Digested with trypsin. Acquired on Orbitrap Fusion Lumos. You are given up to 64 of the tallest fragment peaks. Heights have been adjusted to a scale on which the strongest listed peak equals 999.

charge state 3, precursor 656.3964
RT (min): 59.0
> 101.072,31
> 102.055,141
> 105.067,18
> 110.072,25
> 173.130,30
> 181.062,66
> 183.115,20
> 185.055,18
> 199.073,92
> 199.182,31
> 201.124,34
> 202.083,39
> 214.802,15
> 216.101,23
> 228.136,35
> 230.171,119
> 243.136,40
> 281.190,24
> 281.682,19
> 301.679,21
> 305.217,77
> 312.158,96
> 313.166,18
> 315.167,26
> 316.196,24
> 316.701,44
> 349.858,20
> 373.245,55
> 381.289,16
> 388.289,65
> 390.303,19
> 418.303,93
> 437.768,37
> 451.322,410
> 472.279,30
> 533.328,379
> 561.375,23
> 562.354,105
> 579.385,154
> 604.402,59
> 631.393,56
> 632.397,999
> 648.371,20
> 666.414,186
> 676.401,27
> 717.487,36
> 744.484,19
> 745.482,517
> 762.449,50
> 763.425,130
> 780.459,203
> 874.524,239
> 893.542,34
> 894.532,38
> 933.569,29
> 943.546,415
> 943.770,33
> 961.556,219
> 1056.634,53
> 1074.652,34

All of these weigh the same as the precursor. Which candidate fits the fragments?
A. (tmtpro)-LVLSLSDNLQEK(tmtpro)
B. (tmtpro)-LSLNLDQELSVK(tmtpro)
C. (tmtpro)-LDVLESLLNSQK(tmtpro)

Answer: C
For the b and y ions, the match counts are 3 for A, 2 for B and 11 for C.

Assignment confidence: high, 99%
Peak assignments: y1 at 451.322 | y2 at 579.385 | y3 at 666.414 | y4 at 780.459 | y5 at 893.542 | b1 at 418.303 | b2 at 533.328 | b3 at 632.397 | b4 at 745.482 | b5 at 874.524 | b6 at 961.556 | y2-NH3 at 562.354 | y2-NH3 2+ at 281.682 | y4-H2O at 762.449 | y4-NH3 at 763.425 | b6-H2O at 943.546 | b7-H2O at 1056.634 | a1 at 390.303 | a3 at 604.402 | a4 at 717.487 | a6 at 933.569 | int(SL-CO) at 173.130 | int(SL-H2O) at 183.115 | int(SL) at 201.124 | int(NS) at 202.083 | int(SQ) at 216.101 | int(LN) at 228.136 | int(LE) at 243.136 | int(LNS) at 315.167 | imm(Q) at 101.072 | imm(E) at 102.055 | tag ion at 305.217